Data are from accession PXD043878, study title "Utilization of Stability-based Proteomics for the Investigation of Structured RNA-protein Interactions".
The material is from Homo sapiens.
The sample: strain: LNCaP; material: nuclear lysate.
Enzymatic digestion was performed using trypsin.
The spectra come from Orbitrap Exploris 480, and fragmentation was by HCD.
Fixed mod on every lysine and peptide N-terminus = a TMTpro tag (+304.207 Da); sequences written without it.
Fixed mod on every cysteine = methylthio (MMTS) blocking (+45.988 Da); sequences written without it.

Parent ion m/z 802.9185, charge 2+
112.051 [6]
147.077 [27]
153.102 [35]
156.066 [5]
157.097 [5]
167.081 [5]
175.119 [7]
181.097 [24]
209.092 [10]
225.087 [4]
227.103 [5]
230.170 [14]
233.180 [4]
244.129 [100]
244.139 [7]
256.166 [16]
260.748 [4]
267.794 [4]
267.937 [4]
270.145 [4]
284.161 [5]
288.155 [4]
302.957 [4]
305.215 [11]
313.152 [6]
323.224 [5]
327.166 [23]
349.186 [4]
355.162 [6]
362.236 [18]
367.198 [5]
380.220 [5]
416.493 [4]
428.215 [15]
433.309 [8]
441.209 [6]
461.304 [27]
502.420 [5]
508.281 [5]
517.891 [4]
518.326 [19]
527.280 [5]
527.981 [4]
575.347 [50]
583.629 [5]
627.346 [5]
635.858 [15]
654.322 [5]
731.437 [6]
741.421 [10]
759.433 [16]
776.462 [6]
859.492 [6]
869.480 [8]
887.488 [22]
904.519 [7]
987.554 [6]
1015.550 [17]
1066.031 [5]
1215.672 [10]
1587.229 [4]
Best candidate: GVGGLMNSFPPPQ
Confidence in the match: almost certain
Other possibilities: nothing close
Modifications: only the fixed ones
Elemental formula: C66[13C]7H114N16[15N]2O20S
Monoisotopic mass: 1603.8353 Da
Intensity explained: 39%
Measured neutral mass: 1603.822 Da
Cleavage: one end was not made by the enzyme
Residues the ladder does not order: L5-P11
Annotation: 147.08 [y1+], 227.10 [y2-NH3+], 244.13 [y2+], 305.22 [whole tag], 362.24 [b1+], 433.31 [a2+], 461.30 [b2+], 518.33 [b3+], 575.35 [b4+], 654.32 [y6-H2O+]